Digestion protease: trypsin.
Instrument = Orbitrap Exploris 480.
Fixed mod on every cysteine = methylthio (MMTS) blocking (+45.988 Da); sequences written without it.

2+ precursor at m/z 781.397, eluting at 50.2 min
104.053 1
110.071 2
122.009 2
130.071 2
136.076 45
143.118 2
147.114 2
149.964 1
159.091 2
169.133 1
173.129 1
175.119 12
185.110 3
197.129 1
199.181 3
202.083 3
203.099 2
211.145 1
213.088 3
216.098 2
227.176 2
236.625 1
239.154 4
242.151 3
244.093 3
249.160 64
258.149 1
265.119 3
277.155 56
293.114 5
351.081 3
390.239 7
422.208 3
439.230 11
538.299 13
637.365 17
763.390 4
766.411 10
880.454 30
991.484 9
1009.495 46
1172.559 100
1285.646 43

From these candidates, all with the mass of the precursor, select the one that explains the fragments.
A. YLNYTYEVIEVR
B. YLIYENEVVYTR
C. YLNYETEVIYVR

B
Counting the matched b and y ions gives 3 for A, 11 for B and 3 for C.

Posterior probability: 99%
Peaks accounted for:
  136.08 immonium Y
  175.12 y1
  199.18 internal LI-CO
  216.10 internal EN-CO
  227.18 internal LI
  244.09 internal EN
  249.16 a2
  265.12 internal YT
  277.16 b2
  293.11 internal YE
  390.24 b3
  422.21 y3-NH3
  439.23 y3
  538.30 y4
  637.37 y5
  766.41 y6
  880.45 y7
  991.48 y8-H2O
  1009.50 y8
  1172.56 y9
  1285.65 y10